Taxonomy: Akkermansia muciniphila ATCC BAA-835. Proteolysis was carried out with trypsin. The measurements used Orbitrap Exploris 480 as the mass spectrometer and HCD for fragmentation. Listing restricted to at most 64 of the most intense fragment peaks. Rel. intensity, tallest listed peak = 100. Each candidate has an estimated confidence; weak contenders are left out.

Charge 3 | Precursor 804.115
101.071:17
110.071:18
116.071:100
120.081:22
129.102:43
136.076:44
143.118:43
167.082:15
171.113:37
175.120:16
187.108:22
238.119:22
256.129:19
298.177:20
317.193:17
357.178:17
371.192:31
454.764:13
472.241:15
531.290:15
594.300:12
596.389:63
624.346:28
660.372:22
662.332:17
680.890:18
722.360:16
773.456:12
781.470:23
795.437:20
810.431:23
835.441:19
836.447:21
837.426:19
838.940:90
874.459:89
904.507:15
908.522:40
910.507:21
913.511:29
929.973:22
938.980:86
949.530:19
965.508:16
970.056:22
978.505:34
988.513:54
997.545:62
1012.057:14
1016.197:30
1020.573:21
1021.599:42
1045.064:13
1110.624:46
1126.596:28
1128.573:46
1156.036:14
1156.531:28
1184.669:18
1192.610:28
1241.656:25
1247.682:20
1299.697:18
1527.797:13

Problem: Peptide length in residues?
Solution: It contains 22 residues.

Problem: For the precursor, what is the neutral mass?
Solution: Neutral mass = 3 × (m/z − 1.00728) = 2409.323 Da.

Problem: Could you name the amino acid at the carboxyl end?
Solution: P = proline.

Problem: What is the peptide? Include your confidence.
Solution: TPRLPETLLYDLDGKLITPSAP - very high

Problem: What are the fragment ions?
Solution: y_1 116.071 | y_2 187.108 | y_4 371.192 | y_5 472.241 | b_7 795.437 | b_8 908.522 | b_8^2+ 454.764 | b_9 1021.599 | b_10 1184.669 | b_11 1299.697 | b_13 1527.797 | b_16^2+ 913.511 | b_17^2+ 970.056 | b_18^2+ 1020.573 | y_3-H2O 256.129 | b_16-H2O^2+ 904.507 | b_18-NH3^2+ 1012.057 | a_2 171.113 | internal-TPSA 357.178 | immonium Y 136.076
Further peaks fit a co-eluting peptide: AVIDQYFKYLVEAGGSDLHLSEGQPPKVR/4 at m/z 804.92, with y_1 175.120 | y_5 596.389 | y_7 781.470 | y_8 910.507 | b_8 965.508 | y_9 997.545 | y_10 1110.624 | b_9 1128.573 | b_10 1241.656 | y_11 1247.682